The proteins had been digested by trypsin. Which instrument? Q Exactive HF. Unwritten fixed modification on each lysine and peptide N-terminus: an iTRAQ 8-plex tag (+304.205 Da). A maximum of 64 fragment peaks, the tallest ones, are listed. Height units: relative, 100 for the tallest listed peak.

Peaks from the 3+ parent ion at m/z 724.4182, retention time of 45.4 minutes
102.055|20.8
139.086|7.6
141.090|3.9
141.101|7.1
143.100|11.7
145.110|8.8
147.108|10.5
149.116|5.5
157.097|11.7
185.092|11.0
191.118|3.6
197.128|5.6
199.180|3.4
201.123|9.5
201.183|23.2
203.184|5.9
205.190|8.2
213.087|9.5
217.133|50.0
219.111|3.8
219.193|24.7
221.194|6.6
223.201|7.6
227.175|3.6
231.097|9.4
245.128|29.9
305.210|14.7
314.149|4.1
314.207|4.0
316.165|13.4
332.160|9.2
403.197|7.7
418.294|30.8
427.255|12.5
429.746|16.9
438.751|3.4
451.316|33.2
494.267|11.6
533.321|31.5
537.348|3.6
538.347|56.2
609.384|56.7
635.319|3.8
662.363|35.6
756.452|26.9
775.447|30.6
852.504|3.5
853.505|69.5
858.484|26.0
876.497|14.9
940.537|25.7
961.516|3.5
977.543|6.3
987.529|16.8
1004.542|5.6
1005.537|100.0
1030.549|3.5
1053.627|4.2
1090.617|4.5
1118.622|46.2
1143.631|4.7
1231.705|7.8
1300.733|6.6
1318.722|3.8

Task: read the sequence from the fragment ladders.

Precursor m/z = 724.4182, charge = 3+, neutral mass = 2170.233 Da.

The y ladder begins at 19.018 (water plus a proton) and is read from the C-terminus:
y1 451.316: +432.298 = K(+304.21)
y2 538.347: +87.031 = S
y3 609.384: +71.037 = A
y4 756.452: +147.068 = F
y5 853.505: +97.053 = P
y6 940.537: +87.032 = S
y7 1053.627: +113.090 = L/I
From the last y ion up to MH+: 1117.61 = a stretch that the mass alone does not identify

Beginning at a proton (1.007), read the b ions from the N-terminus:
b1 418.294: +417.287 = L/I with the terminal +304.21
b2 533.321: +115.027 = D
b3 662.363: +129.042 = E
b4 775.447: +113.084 = L/I
b5 876.497: +101.050 = T
b6 1005.537: +129.040 = E
b7 1118.622: +113.085 = L/I
b8 1231.705: +113.083 = L/I

It matches IDELTELLSPFASK, which is 2170.235 Da by calculation. Note that the steps do not separate L from I.

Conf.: almost certain, 99%
Assignments: {"451.32": "y_1", "538.35": "y_2", "609.38": "y_3", "756.45": "y_4", "853.51": "y_5", "427.26": "y_5 2+", "940.54": "y_6", "1053.63": "y_7", "418.29": "b_1", "533.32": "b_2", "662.36": "b_3", "775.45": "b_4", "876.50": "b_5", "1005.54": "b_6", "1118.62": "b_7", "1231.71": "b_8", "858.48": "b_5-H2O", "987.53": "b_6-H2O", "1300.73": "b_9-H2O", "977.54": "a_6", "157.10": "int(SP-CO)", "185.09": "int(SP)", "191.12": "int(FA-CO)", "199.18": "int(LL-CO)", "201.12": "int(LS)", "213.09": "int(TE-H2O)", "217.13": "int(PF-CO)", "219.11": "int(FA)", "227.18": "int(LL)", "231.10": "int(TE)", "245.13": "int(PF)", "314.15": "int(SPF-H2O)", "314.21": "int(LLS)", "316.17": "int(PFA)", "332.16": "int(SPF)", "403.20": "int(SPFA)", "102.06": "imm(E)", "305.21": "tag ion"}